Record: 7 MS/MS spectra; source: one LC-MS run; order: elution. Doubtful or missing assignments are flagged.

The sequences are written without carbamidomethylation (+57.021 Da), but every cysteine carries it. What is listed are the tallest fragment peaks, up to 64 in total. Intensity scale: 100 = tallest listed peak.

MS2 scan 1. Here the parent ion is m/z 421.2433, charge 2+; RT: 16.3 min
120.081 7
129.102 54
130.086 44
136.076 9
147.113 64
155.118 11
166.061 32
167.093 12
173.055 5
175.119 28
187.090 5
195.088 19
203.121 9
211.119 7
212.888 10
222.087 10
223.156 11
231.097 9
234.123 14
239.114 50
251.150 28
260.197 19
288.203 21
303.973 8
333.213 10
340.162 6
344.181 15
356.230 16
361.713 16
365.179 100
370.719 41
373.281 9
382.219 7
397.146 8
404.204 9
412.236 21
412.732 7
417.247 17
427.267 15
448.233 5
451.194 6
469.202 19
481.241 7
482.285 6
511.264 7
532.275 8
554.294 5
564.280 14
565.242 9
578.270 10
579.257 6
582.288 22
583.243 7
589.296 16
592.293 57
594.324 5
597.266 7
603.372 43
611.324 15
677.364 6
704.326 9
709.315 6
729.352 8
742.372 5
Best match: TTEHILK
Assignment confidence: about even
Interpreted peaks: y1-H2O 129.102, y1-NH3 130.086, y1 147.113, y2 260.197, y6-H2O^2 361.713, y6^2 370.719, y3 373.281, parent-H2O^2 412.236, parent-NH3^2 412.732, b4-H2O 451.194, b4 469.202, internal-TEHI 481.241, a5 554.294, b5-H2O 564.280, b5 582.288, b6-H2O 677.364

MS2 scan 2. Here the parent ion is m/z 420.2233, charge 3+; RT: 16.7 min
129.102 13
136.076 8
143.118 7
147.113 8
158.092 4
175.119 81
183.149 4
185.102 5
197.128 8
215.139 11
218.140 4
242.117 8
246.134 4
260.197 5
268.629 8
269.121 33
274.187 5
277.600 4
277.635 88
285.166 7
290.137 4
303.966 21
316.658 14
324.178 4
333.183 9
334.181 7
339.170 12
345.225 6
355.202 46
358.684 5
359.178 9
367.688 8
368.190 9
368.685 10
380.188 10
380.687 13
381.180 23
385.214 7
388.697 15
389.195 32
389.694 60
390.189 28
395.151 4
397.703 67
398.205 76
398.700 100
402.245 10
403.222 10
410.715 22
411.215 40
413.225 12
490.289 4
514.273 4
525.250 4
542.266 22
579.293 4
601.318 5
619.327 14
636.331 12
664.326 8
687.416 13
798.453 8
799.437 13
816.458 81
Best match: no confident match

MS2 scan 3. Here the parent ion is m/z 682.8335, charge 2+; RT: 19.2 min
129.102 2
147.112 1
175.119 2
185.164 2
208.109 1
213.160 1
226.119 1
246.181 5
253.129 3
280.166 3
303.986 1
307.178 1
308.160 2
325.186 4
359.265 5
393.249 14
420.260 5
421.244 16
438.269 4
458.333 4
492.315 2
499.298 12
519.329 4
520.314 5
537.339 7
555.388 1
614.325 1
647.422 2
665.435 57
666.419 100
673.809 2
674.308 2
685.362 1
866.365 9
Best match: RGEFSSSDPNIR
Assignment confidence: about even
Interpreted peaks: y1 175.119, y4 499.298, y5 614.325, parent-NH3^2 674.308, b8 866.365

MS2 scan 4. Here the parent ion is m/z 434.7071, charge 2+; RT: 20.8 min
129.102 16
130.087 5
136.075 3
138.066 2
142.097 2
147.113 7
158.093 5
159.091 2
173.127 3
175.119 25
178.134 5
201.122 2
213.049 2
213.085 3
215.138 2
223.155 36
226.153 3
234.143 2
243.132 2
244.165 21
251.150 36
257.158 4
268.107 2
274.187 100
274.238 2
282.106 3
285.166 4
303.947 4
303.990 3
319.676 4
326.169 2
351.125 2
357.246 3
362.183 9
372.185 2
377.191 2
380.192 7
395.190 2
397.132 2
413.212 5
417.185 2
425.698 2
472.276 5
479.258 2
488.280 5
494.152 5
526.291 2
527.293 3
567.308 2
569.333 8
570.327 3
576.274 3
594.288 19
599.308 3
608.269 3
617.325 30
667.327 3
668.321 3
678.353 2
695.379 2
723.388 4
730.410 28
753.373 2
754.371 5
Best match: unassigned

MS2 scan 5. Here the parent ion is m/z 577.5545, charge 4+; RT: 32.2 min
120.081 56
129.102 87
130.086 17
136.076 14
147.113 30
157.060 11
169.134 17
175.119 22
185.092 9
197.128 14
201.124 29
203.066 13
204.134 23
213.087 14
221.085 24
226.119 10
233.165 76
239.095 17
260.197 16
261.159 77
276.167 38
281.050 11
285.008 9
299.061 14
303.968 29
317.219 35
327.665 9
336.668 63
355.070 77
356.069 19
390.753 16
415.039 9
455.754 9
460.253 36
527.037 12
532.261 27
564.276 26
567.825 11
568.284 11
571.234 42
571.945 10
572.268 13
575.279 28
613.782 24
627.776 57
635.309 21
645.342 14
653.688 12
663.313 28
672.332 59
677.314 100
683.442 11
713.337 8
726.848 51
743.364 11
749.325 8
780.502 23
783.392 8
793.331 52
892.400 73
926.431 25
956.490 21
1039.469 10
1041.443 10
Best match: SDFKEYEKEQDKPPNLVLK
Assignment confidence: highly likely
Interpreted peaks: Imm-F 120.081, y1-H2O 129.102, y1-NH3 130.086, Imm-Y 136.076, y1 147.113, b2 203.066, y2 260.197, y7^2 390.753, y17^4 527.037, y10-NH3^2 567.825, y6 683.442, y7 780.502

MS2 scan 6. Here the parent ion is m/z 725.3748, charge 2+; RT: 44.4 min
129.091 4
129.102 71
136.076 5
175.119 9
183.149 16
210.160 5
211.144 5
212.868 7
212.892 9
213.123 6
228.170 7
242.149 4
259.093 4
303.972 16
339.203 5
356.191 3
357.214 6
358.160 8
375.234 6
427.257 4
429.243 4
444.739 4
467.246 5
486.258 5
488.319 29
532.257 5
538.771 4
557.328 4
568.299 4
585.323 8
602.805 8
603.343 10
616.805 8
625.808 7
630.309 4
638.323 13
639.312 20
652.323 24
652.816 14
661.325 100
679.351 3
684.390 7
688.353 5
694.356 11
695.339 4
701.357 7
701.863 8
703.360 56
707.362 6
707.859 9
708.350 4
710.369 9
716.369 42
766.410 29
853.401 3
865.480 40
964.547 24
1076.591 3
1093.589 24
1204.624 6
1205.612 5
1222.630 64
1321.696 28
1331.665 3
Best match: no confident match
Seems to contain ions of: KVEEVVYDLSIR [z=2] - y1 175.119, b2 228.170, b3 357.214, y3 375.234, b4 486.258, y4 488.319, b5 585.323, y5 603.343, b6 684.390, y6 766.410, y7 865.480, y8 964.547, y9 1093.589, y10 1222.630, y11 1321.696

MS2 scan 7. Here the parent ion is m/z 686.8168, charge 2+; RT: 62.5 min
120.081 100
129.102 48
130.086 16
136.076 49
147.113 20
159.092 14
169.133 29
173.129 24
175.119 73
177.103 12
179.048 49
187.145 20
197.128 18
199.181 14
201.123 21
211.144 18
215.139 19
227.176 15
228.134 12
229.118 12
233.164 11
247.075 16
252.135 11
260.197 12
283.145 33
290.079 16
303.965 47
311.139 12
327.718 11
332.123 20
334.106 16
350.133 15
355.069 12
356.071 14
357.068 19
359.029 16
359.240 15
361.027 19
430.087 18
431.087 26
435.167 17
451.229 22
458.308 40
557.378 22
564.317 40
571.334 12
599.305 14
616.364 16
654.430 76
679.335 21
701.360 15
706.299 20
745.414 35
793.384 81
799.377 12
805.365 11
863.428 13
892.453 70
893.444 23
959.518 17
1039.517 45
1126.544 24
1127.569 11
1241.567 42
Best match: unidentified

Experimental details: The biological material was derived from Homo sapiens. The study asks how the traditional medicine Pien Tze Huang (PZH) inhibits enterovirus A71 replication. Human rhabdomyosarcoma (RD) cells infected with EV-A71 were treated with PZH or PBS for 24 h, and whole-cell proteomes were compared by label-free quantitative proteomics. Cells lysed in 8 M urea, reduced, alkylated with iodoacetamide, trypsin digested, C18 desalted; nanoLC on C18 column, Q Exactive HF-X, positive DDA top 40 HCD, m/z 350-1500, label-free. Conditions of this sample: run type: blank. Digested with trypsin. Fragmentation was carried out by HCD.